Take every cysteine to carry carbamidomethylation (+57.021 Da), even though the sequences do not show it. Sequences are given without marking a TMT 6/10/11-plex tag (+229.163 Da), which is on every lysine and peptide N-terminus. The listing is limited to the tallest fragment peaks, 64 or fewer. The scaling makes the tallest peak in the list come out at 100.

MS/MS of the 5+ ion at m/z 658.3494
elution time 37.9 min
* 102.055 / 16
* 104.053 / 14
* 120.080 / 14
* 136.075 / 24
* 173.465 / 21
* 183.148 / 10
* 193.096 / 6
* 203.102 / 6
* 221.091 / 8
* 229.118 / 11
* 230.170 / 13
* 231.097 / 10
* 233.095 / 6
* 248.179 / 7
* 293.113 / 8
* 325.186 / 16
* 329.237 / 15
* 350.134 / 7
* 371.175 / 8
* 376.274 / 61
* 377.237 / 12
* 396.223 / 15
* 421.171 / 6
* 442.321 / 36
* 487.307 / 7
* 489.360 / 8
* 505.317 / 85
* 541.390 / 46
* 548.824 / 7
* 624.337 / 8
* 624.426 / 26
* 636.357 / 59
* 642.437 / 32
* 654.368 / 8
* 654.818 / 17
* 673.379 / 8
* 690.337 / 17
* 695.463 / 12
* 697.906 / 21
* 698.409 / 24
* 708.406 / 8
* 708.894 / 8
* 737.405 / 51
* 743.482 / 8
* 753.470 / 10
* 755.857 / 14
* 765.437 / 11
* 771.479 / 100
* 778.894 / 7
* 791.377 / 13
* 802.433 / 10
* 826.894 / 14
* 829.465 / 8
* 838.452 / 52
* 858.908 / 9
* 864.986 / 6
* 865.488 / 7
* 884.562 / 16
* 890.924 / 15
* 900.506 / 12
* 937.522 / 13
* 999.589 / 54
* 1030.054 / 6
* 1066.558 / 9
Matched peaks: 102.055 E immonium, 104.053 M immonium, 136.075 Y immonium, 193.096 GY-CO internal, 203.102 TT internal, 221.091 GY internal, 229.118 ID internal, 230.170 whole tag, 231.097 TE internal, 233.095 TM internal, 325.186 PIN internal, 329.237 b1, 376.274 y1, 396.223 PINA internal, 442.321 b2, 487.307 y2-H2O, 505.317 y2, 541.390 b3, 624.426 b4-H2O, 636.357 y3, 642.437 b4, 654.818 y9^2, 690.337 y10^2, 737.405 y4, 743.482 a5, 753.470 b5-H2O, 755.857 y11^2, 771.479 b5, 791.377 y12^2, 826.894 y13^2, 838.452 y5, 884.562 b6, 890.924 y14^2, 937.522 y6, 999.589 b7
Top hit: VLVTEIDPINALQAAMAGYEVTTMEK, carrying a sodium ion in place of a proton (+21.982 Da) at an undetermined site
Confidence: high
Also possible: none
Source protein: Adenosylhomocysteinase (CTHT_0031560, G0S4M7)

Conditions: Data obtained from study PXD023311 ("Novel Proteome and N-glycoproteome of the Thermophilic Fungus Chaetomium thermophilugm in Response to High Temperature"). Sample source (organism): Thermochaetoides thermophila. Sample conditions: strain: CGMCC 3.17990; material: mycelium; medium: CCM medium; time: 3 days growth; temperature: 30, 50 and 55 °C mixed in one TMT set; fraction: 12. For digestion, trypsin was used. The peptide ions were fragmented by HCD; the mass spectrometer was Q Exactive Plus.